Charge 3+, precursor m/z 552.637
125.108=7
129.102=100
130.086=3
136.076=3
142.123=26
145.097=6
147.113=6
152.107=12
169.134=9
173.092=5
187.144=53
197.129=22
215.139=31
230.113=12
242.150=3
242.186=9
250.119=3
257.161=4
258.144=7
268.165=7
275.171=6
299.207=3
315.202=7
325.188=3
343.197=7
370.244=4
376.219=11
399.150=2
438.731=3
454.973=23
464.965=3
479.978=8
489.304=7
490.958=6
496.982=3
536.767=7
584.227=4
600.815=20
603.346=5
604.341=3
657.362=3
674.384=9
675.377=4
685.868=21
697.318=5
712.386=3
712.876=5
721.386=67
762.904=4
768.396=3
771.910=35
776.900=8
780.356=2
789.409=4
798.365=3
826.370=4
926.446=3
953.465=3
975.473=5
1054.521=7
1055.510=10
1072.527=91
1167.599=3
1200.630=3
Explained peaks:
y1 147.113
y2 275.171
y3 376.219
y4 489.304
y5 603.346
y6 674.384
y7 789.409
y9 975.473
y10 1072.527
y10^2 536.767
y11 1200.630
y11^2 600.815
y12^2 657.362
y13^2 685.868
y14^2 721.386
y15^2 771.910
b2 215.139
b4 343.197
b12 1167.599
y1-18 129.102
y1-17 130.086
y2-18 257.161
y2-17 258.144
y10-18 1054.521
y10-17 1055.510
y14-18^2 712.386
y14-17^2 712.876
y15-18^2 762.904
b2-18 197.129
b3-18 268.165
b4-18 325.188
a2 187.144
a4 315.202
int(TA-28) 145.097
int(TA) 173.092
int(TQ) 230.113
int(AGL) 242.150
int(LK) 242.186
int(GLK) 299.207
int(AGLK) 370.244
int(PGQ[+0.9840]D) 399.150
int(PGQ[+0.9840]DAN) 584.227
Sequence: LTAGLKPGQ[+0.9840]DANLTQK - 99%
Mods: deamidation on Q9
Theoretical neutral mass: 1654.8890 Da
From protein: Trafficking protein particle complex subunit 11 (TRAPPC11, Q7Z392)
Organism: Homo sapiens
Neutral mass: 1654.889 Da
Residues the ladder does not order: G8-Q9

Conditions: Sampled organism(s): Homo sapiens. Proteins were cut into peptides with trypsin. Frag. method: HCD.